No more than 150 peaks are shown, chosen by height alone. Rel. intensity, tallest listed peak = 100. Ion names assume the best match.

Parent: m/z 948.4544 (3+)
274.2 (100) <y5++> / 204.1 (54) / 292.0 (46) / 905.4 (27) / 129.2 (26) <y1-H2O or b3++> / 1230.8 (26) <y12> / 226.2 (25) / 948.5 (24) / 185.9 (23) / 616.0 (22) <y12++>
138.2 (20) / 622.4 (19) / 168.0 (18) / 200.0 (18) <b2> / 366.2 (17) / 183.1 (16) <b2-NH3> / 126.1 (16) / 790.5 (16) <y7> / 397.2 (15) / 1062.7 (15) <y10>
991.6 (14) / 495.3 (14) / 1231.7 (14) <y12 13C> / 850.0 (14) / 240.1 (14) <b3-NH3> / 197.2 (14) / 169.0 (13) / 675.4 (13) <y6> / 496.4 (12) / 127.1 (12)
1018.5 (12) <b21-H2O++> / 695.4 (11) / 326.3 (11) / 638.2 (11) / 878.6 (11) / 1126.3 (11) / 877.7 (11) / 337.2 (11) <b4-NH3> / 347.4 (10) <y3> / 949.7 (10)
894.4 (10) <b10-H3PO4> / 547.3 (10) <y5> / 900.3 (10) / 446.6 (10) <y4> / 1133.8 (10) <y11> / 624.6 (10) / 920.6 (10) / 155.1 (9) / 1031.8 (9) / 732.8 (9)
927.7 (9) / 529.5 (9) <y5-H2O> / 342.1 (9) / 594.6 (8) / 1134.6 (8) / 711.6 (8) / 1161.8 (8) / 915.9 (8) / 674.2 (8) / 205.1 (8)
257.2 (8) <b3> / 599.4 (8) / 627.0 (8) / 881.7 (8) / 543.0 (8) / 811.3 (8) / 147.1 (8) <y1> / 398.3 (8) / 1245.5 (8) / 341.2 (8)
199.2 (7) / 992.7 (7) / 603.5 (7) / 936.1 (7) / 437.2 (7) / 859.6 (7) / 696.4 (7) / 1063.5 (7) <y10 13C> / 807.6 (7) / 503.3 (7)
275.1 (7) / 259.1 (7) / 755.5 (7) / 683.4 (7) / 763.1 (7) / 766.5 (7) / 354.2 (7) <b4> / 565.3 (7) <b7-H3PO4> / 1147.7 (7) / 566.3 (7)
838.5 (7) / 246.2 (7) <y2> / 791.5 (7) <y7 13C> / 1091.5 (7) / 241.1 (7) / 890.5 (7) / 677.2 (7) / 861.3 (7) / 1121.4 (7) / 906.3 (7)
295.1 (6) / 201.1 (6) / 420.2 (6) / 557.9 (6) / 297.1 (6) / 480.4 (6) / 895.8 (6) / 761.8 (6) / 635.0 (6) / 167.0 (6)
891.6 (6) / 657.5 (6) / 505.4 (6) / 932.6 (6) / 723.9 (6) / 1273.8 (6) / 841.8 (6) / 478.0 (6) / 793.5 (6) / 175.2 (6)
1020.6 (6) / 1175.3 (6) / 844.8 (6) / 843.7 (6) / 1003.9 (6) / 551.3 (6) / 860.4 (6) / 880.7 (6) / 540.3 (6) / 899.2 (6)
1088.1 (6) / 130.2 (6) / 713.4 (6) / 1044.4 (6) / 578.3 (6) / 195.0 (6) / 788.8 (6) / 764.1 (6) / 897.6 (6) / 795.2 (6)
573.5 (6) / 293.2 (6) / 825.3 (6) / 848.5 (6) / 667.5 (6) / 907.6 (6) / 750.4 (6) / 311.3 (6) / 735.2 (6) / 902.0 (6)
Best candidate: AQGPAAS[Phospho]AEEPKPVEAPAANSDQTVTVK [almost certain]
Protein match: Brain acid soluble protein 1 (BASP1, P80723); Precursor neutral mass: 2842.341 Da

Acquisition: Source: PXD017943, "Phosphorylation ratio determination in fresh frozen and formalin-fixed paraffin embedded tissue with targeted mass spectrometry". Species of origin: Homo sapiens. Sample conditions: material: fresh frozen brain tissue; clinical group: normal brain. MS instrument: Orbitrap Fusion Lumos. Fragment m/z values are accurate only to about 0.5.